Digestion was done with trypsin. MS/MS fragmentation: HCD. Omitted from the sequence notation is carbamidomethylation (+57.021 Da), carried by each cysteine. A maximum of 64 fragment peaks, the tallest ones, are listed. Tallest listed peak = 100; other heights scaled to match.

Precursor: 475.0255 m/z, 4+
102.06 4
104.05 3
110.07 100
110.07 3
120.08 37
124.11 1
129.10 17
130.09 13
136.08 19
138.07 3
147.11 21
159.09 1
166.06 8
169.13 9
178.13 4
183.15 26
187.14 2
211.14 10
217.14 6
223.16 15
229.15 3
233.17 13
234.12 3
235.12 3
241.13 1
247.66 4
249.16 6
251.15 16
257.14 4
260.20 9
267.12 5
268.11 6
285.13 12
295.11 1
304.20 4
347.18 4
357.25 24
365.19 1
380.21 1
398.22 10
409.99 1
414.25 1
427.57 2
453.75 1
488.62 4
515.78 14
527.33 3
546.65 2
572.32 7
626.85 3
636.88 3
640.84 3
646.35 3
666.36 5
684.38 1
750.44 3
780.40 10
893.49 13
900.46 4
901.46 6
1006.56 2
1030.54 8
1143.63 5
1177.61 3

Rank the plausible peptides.
IFHINPRLPSDLHPIK [0.98]

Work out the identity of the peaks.
110.07 (immonium H); 120.08 (immonium F); 129.10 (y1-H2O+); 130.09 (y1-NH3+); 147.11 (y1+); 183.15 (LP-CO internal); 211.14 (LP internal); 223.16 (HI-CO internal); 233.17 (a2+); 235.12 (HP internal); 247.66 (y4++); 251.15 (HI internal); 257.14 (FH-CO internal); 260.20 (y2+); 285.13 (FH internal); 304.20 (y5++); 357.25 (y3+); 365.19 (HIN internal); 380.21 (b3-H2O+); 398.22 (b3+); 409.99 (y14++++); 453.75 (y8++); 636.88 (y11++); 666.36 (PRLPSD internal); 750.44 (y13++)